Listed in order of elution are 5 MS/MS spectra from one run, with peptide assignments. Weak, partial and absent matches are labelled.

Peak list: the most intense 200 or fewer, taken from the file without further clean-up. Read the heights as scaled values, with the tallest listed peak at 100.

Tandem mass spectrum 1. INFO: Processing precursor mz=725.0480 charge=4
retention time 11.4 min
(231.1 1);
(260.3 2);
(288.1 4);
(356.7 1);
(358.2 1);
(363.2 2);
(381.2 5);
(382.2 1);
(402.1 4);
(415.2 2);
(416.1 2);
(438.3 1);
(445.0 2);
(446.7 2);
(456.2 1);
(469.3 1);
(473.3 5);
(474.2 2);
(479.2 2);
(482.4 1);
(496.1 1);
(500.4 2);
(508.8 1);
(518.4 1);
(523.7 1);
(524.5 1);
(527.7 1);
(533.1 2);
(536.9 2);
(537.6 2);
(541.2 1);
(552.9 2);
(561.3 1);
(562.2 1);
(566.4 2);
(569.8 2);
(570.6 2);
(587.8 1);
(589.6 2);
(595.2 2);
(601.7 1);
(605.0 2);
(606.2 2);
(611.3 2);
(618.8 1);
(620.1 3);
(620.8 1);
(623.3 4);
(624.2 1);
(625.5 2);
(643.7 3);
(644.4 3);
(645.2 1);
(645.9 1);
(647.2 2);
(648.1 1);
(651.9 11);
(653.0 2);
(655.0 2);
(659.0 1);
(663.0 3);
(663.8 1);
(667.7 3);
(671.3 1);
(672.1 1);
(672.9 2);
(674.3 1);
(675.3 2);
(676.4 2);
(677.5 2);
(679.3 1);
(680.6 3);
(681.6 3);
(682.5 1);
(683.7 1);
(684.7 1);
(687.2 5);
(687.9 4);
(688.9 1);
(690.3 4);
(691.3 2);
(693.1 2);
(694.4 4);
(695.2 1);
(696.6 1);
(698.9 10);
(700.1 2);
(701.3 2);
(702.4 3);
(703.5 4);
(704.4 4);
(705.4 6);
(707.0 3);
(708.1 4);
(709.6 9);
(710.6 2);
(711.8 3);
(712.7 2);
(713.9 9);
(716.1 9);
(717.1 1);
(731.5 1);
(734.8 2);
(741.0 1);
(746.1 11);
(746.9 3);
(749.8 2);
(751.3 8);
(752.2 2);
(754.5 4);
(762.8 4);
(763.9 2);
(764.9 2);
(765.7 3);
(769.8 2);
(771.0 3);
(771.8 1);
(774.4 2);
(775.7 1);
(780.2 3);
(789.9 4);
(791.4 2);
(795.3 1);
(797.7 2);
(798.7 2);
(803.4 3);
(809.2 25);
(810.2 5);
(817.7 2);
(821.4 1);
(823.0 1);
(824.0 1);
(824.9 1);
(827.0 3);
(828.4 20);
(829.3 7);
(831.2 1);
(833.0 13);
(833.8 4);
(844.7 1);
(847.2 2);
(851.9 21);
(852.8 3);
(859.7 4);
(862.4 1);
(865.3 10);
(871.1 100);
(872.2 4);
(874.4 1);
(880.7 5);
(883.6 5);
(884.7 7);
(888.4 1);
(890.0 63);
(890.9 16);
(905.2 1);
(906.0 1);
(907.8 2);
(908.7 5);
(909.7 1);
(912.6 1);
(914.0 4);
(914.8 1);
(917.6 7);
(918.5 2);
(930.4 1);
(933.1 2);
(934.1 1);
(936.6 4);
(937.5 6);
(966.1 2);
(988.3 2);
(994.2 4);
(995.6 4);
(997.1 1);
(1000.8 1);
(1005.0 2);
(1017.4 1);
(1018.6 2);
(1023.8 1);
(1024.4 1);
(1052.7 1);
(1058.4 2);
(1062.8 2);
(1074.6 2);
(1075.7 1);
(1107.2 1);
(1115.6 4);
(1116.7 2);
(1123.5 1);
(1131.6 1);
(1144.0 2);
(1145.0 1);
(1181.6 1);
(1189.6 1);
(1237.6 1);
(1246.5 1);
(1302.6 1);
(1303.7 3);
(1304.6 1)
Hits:
* [Carbamidomethyl]-TENAGDQHGGGGGGGSGAAGGGGGENYDDPHK, probability 55%
* TE[Carbamidomethyl]NAGDQHGGGGGGGSGAAGGGGGENYDDPHK, probability 10%
* TENAGDQH[Carbamidomethyl]GGGGGGGSGAAGGGGGENYDDPHK, probability 5%
* anything else, probability 30%
Marked peaks for the first candidate: 381.2 -> y3, 611.3 -> y5, 774.4 -> y6, 651.9 -> y13(2+), 751.3 -> y16(2+), 851.9 -> y19(2+), 937.5 -> y22(2+), 809.2 -> y28(3+), 833.0 -> y29(3+), 871.1 -> y30(3+), 288.1 -> b2, 402.1 -> b3, 473.3 -> b4, 698.9 -> b16(2+), 382.2 -> y3 13C, 474.2 -> b4 13C

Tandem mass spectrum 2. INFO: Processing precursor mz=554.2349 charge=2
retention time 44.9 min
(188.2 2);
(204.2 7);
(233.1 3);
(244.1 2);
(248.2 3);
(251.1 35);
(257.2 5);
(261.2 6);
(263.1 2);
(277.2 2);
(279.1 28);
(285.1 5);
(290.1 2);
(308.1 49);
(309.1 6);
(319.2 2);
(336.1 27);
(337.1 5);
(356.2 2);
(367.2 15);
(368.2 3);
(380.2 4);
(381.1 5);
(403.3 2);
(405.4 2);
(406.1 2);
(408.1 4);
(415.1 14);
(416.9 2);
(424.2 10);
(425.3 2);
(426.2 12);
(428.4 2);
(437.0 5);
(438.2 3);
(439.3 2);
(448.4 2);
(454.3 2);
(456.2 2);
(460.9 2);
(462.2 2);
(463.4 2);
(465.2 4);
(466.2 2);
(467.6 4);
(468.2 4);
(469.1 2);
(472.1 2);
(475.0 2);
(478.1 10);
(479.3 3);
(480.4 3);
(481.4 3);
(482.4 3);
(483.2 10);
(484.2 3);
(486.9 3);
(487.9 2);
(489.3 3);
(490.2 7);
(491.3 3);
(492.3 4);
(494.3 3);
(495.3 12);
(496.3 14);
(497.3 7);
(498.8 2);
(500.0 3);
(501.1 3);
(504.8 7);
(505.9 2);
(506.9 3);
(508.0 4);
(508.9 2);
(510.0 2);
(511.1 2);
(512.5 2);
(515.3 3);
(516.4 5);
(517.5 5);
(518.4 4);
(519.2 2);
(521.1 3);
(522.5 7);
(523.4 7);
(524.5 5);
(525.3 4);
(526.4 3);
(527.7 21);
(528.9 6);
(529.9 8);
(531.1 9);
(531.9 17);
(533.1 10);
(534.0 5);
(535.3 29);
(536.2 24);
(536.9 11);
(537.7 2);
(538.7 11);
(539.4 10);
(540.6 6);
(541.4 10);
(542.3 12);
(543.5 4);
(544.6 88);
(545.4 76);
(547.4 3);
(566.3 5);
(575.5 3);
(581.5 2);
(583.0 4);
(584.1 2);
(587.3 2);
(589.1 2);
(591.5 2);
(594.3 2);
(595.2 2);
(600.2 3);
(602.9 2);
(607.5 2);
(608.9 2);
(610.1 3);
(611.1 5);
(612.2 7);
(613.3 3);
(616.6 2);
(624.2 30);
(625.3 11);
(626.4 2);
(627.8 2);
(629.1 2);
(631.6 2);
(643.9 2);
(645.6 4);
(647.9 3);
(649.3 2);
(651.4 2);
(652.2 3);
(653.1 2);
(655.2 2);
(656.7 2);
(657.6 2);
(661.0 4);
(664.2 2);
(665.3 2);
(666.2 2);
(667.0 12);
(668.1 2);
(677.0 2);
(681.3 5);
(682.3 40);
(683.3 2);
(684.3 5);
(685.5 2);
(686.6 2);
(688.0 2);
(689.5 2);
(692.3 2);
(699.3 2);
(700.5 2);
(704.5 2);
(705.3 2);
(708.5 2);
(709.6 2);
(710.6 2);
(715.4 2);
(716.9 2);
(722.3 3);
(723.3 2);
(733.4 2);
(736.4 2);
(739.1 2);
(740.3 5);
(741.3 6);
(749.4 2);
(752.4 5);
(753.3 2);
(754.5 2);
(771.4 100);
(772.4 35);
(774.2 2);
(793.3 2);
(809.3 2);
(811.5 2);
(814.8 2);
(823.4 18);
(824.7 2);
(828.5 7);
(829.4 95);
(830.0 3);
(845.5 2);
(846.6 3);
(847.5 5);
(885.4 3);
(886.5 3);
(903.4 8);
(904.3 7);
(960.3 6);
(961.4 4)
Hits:
* DYFE[Carbamidomethyl]EYGK, probability 65%
* DYFEE[Carbamidomethyl]YGK, probability 5%
* anything else, probability 30%
Marked peaks for the first candidate: 204.2 -> y2, 367.2 -> y3, 496.3 -> y4, 682.3 -> y5, 829.4 -> y6, 279.1 -> b2, 426.2 -> b3, 612.2 -> b4, 741.3 -> b5, 478.1 -> y4-18, 251.1 -> a2, 368.2 -> y3 13C, 479.3 -> y4-18 13C, 613.3 -> b4 13C, 683.3 -> y5 13C

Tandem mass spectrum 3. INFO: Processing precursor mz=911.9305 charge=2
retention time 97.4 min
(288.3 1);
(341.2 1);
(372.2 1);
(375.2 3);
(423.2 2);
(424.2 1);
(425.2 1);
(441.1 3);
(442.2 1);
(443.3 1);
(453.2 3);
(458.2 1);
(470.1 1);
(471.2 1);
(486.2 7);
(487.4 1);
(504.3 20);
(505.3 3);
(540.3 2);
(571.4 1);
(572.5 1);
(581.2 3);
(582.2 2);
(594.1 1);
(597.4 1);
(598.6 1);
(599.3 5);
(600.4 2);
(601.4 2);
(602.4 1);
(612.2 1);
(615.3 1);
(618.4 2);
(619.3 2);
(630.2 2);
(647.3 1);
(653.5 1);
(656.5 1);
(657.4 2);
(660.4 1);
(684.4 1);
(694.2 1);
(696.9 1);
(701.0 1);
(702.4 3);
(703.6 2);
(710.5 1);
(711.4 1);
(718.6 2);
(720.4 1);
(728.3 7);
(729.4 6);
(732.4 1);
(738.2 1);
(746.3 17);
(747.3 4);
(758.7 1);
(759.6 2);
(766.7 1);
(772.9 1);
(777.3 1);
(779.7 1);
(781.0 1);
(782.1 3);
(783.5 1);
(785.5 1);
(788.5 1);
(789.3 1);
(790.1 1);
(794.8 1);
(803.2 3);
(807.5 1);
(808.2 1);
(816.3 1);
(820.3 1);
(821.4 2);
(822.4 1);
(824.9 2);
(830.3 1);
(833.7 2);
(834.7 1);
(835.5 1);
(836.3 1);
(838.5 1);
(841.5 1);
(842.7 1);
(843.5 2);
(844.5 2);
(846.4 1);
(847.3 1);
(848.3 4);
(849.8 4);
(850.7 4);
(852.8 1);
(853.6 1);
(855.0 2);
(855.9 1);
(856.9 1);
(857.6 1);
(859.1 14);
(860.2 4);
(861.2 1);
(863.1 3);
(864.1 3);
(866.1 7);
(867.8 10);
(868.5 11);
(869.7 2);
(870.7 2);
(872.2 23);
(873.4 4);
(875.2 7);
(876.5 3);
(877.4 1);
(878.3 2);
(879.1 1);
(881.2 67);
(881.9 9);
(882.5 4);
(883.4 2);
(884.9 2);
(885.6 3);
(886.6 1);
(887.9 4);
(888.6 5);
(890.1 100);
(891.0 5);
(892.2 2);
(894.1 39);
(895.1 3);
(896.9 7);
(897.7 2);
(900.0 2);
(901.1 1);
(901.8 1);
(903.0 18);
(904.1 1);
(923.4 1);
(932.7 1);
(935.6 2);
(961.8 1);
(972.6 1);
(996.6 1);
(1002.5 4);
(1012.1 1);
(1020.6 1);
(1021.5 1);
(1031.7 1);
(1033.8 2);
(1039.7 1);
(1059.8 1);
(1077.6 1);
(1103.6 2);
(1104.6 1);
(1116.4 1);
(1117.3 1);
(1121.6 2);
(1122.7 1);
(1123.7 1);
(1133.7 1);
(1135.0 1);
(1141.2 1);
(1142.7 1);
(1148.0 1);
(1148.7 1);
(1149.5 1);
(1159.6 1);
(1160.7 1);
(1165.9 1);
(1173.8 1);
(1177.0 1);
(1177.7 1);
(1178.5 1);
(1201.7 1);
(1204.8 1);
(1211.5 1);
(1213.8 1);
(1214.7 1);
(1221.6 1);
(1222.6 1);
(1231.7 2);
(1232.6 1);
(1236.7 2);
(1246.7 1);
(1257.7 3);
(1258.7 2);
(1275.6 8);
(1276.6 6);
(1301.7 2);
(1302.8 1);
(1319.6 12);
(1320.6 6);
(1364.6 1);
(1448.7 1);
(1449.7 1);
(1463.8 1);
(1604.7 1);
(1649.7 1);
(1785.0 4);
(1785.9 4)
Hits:
* LFIGGLSFETTDESLR + a calcium ion in place of two protons (+37.947 Da) (site open), probability 40%
* anything else, probability 60%
Marked peaks: 375.2 -> y3, 504.3 -> y4, 782.1 -> y14(2+), 1002.5 -> b9, 1319.6 -> b12, 702.4 -> y6-18, 1301.7 -> b12-18, 903.0 -> parent-18(2+), 505.3 -> y4 13C, 703.6 -> y6-18 13C, 1302.8 -> b12-18 13C, 1320.6 -> b12 13C

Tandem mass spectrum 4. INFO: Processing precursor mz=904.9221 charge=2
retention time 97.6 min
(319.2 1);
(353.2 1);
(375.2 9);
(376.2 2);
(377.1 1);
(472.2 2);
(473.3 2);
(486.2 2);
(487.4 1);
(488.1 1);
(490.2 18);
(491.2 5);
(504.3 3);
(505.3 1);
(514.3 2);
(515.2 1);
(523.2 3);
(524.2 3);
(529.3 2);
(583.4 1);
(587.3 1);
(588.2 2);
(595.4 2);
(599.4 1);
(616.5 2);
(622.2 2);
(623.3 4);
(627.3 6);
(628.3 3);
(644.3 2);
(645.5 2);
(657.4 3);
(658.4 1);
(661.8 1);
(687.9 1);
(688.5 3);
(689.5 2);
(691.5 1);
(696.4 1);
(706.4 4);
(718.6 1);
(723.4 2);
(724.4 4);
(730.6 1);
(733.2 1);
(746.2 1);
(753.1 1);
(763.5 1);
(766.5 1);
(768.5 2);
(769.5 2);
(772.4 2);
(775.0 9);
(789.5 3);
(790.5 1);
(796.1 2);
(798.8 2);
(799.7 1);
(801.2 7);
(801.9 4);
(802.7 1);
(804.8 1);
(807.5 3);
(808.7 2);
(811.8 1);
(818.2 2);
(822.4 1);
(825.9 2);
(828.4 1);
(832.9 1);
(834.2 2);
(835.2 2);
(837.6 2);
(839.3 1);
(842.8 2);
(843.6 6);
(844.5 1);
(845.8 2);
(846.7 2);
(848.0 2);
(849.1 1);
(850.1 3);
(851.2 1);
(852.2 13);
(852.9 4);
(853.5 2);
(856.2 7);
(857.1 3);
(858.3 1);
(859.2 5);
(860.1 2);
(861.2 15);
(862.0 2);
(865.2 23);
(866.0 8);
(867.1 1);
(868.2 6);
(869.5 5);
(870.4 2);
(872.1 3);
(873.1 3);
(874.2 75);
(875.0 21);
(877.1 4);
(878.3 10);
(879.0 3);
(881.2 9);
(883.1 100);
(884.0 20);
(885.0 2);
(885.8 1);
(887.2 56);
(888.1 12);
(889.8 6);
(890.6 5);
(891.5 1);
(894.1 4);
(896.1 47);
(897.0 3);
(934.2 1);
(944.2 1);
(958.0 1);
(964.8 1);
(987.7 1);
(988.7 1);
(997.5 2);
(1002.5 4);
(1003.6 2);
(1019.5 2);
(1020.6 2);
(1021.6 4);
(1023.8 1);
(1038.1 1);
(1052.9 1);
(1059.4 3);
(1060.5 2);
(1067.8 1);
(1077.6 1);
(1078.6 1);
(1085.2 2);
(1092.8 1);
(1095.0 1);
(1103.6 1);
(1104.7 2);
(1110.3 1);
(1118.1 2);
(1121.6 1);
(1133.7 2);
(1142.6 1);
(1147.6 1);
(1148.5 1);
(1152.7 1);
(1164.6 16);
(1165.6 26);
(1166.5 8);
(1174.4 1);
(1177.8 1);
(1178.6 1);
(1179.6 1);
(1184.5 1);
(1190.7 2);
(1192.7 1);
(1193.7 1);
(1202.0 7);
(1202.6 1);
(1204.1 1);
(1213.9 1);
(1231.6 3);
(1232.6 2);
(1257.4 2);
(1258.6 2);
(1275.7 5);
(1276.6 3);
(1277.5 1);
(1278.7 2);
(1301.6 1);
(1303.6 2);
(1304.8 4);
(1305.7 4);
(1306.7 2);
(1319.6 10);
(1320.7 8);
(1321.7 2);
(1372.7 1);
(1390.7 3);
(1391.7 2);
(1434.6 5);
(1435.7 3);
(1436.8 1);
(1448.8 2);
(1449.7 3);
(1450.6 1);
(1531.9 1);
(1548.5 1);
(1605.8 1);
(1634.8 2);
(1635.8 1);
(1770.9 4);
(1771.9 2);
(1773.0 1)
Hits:
* LFIGGLSFETTDDSLR plus a calcium ion in place of two protons (+37.947 Da), site not determined, probability 40%
* anything else, probability 60%
Marked peaks: 375.2 -> y3, 490.2 -> y4, 775.0 -> y14(2+), 688.5 -> b7, 1319.6 -> b12, 1434.6 -> b13, 1634.8 -> b15, 473.3 -> y4-17, 1303.6 -> y11-18, 807.5 -> a8, 896.1 -> parent-18(2+), 376.2 -> y3 13C, 491.2 -> y4 13C, 1320.7 -> b12 13C, 1635.8 -> b15 13C

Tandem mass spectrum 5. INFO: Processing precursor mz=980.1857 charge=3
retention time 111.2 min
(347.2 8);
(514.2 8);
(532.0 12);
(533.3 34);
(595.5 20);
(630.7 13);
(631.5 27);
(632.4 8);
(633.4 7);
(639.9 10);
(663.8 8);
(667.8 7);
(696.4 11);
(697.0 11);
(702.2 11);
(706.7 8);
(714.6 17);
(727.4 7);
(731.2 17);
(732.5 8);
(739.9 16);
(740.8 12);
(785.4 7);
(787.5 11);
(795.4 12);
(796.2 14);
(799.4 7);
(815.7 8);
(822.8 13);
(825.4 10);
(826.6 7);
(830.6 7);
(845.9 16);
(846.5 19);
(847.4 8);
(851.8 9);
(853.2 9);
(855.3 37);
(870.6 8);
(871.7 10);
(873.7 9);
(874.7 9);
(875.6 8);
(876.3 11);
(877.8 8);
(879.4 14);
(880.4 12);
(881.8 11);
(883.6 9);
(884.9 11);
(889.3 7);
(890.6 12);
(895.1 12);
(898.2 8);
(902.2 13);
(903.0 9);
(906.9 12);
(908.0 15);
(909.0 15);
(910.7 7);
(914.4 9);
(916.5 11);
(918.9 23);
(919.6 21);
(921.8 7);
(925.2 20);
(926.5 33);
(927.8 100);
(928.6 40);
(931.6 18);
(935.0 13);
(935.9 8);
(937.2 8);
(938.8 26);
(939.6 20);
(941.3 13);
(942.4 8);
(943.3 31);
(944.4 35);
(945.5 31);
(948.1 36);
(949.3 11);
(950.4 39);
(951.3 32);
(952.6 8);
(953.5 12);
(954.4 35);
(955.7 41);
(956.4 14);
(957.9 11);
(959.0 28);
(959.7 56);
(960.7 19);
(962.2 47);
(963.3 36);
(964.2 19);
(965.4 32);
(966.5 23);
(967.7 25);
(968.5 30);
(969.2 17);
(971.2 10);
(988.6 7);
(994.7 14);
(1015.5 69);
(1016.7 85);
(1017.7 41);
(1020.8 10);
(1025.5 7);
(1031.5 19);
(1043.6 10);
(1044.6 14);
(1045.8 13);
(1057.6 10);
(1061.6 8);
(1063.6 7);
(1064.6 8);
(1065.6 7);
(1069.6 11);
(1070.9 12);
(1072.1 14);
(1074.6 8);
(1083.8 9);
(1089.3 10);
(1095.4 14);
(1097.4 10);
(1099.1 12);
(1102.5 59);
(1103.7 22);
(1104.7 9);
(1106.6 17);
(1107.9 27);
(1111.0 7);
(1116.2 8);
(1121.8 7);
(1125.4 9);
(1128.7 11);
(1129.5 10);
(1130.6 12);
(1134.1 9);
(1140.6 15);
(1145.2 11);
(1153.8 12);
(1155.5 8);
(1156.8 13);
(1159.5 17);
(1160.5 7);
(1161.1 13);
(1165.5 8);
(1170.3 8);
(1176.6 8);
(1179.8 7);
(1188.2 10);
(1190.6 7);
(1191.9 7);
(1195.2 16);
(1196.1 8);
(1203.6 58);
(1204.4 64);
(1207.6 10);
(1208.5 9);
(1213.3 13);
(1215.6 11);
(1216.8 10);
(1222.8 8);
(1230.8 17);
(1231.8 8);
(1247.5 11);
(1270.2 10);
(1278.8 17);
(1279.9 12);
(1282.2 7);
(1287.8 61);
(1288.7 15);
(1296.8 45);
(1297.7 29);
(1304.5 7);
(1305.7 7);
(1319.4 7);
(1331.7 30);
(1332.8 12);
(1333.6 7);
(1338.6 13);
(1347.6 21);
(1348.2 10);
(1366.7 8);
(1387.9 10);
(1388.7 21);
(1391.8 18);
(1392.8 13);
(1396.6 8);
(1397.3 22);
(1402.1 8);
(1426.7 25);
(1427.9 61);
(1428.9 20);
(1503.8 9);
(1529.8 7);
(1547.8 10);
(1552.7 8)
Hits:
* [Carbamidomethyl]-RPLIDQVVQTALSETQDPEEVSVTVK, probability 65%
* RPLID[Carbamidomethyl]QVVQTALSETQDPEEVSVTVK, probability 10%
* anything else, probability 25%
Marked peaks for the first candidate: 347.2 -> y3, 533.3 -> y5, 890.6 -> y8, 1102.5 -> y10, 1230.8 -> y11, 1331.7 -> y12, 1547.8 -> y14, 879.4 -> b7, 1106.6 -> b9, 1207.6 -> b10, 1278.8 -> b11, 1391.8 -> b12, 739.9 -> b13(2+), 855.3 -> b15(2+), 1203.6 -> b21(2+), 1296.8 -> b23(2+), 1190.6 -> b10-17, 1287.8 -> b23-18(2+), 1103.7 -> y10 13C, 1208.5 -> b10 13C, 1231.8 -> y11 13C, 1279.9 -> b11 13C, 1332.8 -> y12 13C, 1392.8 -> b12 13C

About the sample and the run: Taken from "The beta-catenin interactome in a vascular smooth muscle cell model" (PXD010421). The origin of the sample is Rattus norvegicus. Sample conditions: strain: A10 (ATCC CRL-1476); material: aortic vascular smooth muscle cells; medium: high glucose DMEM with 10% fetal bovine serum; treatment: rabbit serum control pull-down; extract: immunoprecipitate eluate. Digest: trypsin. Mass spectrometer: LTQ Orbitrap Elite. Fragmentation method: CID. MS2 resolution: low (0.5 m/z tolerance).